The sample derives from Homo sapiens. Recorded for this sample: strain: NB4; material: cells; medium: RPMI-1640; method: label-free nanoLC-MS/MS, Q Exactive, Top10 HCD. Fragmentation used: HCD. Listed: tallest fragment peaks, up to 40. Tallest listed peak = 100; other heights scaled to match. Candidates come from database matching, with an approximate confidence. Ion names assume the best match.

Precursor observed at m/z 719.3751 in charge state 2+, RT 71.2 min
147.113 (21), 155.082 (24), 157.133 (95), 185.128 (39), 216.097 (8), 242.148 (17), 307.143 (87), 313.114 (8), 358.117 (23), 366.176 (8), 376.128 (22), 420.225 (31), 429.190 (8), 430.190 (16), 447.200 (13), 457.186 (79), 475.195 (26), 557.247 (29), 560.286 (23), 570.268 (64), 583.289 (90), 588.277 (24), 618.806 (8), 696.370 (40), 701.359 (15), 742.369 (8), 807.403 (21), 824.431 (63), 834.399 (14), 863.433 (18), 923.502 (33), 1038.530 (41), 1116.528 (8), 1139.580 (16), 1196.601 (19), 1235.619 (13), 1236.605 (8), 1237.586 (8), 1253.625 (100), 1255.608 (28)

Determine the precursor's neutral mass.
1436.736 Da, obtained as 2 × (m/z − 1.00728).

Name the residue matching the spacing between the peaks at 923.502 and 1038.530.
Peak-to-peak difference 115.028; matches aspartate (D), residue mass 115.027.

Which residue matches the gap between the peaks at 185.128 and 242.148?
It works out to 57.020, which fits glycine (G) (residue mass 57.021).

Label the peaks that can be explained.
y1 at 147.11; y2 at 307.14; y3 at 420.23; y4 at 583.29; y5 at 696.37; y6 at 824.43; y7 at 923.50; y8 at 1038.53; y9 at 1139.58; y10 at 1196.60; y11 at 1253.63; b2 at 185.13; b3 at 242.15; b8 at 742.37; y6-NH3 at 807.40; y11-H2O at 1235.62; y11-NH3 at 1236.61; y11-NH3++ at 618.81; a2 at 157.13; int. GGT at 216.10

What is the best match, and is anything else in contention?
ALGGTDVQIYIC[Carbamidomethyl]K (confidence 0.99)

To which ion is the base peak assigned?
The signal at m/z 1253.625 is annotated y11: the last 11 residues (GGTDVQIYICK), charge 1+.

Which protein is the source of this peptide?
Pre-mRNA-processing factor 19 (PRPF19, Q9UMS4), residues 451 to 463.

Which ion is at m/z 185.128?
The signal at m/z 185.128 corresponds to b2, namely the first 2 residues (AL), charge 1+.